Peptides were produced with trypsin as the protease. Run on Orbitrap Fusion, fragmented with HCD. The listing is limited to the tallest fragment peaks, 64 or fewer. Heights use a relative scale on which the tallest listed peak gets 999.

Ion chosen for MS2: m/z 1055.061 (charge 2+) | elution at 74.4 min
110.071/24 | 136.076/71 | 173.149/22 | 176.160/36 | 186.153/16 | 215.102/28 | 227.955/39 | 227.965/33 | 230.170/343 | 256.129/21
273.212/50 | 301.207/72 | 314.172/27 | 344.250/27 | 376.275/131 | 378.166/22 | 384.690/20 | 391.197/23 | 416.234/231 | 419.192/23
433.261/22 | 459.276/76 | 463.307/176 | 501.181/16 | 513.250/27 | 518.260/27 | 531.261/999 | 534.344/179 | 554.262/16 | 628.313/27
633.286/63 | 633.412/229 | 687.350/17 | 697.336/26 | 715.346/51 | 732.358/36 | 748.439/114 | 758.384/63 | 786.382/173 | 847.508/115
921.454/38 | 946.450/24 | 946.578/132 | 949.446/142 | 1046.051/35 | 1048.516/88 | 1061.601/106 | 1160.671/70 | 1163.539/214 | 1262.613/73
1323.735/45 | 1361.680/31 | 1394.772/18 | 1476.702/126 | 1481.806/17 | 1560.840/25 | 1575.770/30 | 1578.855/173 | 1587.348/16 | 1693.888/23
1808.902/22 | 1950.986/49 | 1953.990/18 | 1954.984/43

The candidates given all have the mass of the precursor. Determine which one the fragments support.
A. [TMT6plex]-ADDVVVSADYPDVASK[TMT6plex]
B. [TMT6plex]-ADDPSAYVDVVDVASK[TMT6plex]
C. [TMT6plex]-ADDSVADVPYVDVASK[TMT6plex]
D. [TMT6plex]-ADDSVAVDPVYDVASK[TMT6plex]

The peptide is [TMT6plex]-ADDPSAYVDVVDVASK[TMT6plex] (B).

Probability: 99%
Fragment annotation:
m/z 531.261: b(3)
m/z 230.170: intact tag
m/z 416.234: b(2)
m/z 633.412: y(4)
m/z 1163.539: b(9)
m/z 534.344: y(3)
m/z 463.307: y(2)
m/z 1578.855: y(13)
m/z 786.382: b(6)
m/z 949.446: b(7)
m/z 946.578: y(7)
m/z 376.275: y(1)
m/z 1476.702: b(12)
m/z 847.508: y(6)
m/z 748.439: y(5)
m/z 1061.601: y(8)
m/z 1048.516: b(8)
m/z 1262.613: b(10)
m/z 301.207: b(1)
m/z 136.076: Imm-Y
m/z 1160.671: y(9)
m/z 633.286: internal PSAYVD
m/z 758.384: a(6)
m/z 715.346: b(5)
m/z 273.212: a(1)
m/z 1323.735: y(10)
m/z 921.454: a(7)
m/z 1046.051: precursor-H2O++
m/z 1361.680: b(11)
m/z 1575.770: b(13)
m/z 215.102: internal VD
m/z 518.260: internal PSAYV
m/z 628.313: b(4)
m/z 513.250: b(3)-H2O
m/z 314.172: internal VDV
m/z 697.336: b(5)-H2O
m/z 1560.840: y(13)-H2O
m/z 419.192: internal PSAY
m/z 1693.888: y(14)
m/z 378.166: internal YVD
m/z 1808.902: y(15)
m/z 256.129: internal PSA
m/z 1394.772: y(11)
m/z 687.350: a(5)
m/z 1481.806: y(12)